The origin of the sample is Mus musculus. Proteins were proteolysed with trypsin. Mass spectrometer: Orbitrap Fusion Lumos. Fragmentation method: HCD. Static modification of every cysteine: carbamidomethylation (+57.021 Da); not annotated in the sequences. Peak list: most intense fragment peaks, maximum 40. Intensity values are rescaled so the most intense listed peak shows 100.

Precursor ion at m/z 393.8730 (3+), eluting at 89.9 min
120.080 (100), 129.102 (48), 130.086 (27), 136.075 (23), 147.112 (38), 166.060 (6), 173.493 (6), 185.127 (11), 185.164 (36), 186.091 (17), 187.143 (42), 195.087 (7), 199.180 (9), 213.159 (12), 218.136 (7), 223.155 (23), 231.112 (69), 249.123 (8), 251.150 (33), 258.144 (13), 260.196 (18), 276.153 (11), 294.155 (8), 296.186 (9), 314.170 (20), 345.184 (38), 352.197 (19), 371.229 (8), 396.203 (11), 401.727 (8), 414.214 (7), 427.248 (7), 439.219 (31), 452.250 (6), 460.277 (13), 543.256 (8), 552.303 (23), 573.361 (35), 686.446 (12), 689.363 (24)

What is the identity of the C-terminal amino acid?
K (lysine).

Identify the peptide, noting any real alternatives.
- EFTLHIYEK (prob. 0.99)

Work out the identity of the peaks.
[(120.080, "Imm-F"), (129.102, "y(1)-H2O"), (130.086, "y(1)-NH3"), (136.075, "Imm-Y"), (147.112, "y(1)"), (223.155, "internal LH-CO"), (249.123, "a(2)"), (251.150, "internal LH"), (258.144, "y(2)-H2O"), (276.153, "y(2)"), (345.184, "y(5)²⁺"), (352.197, "internal TLH"), (401.727, "y(6)²⁺"), (414.214, "internal HIY"), (439.219, "y(3)"), (452.250, "y(7)²⁺"), (543.256, "internal HIYE"), (552.303, "y(4)"), (689.363, "y(5)")]